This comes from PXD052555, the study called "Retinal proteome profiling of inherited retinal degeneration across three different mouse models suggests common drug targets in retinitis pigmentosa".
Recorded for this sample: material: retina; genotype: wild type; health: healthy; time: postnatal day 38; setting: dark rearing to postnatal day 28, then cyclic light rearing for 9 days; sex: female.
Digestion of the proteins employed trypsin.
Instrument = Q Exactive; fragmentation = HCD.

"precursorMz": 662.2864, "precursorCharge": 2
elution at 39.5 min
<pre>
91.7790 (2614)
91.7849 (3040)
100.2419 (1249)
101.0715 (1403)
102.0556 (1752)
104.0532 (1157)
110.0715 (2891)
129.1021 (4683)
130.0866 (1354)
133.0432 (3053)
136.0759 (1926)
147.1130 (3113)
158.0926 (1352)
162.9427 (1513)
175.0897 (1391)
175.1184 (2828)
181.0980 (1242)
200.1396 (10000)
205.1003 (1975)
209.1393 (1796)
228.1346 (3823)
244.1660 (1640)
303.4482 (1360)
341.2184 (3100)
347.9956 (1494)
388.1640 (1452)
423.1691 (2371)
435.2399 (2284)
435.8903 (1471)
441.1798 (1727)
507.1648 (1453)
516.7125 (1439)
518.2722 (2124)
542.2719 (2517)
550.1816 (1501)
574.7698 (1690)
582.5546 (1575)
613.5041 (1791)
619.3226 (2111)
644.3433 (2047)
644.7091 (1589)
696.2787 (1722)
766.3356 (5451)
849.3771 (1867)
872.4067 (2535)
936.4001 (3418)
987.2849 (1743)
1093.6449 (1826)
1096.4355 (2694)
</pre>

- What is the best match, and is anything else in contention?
  NLC[+57.0215]SDDTPM[+15.9949]VR
Reliability: 0.99

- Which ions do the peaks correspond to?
  imm. M at 104.05, imm. C(cam) at 133.04, y1-NH3 at 158.09, y1 at 175.12, a2 at 200.14, b2 at 228.13, b3 at 388.16, y4 at 518.27, y5 at 619.32, y7 at 849.38, y8-CH4SO at 872.41, y8 at 936.40, y9 at 1096.44

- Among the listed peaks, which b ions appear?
  b2 and b3.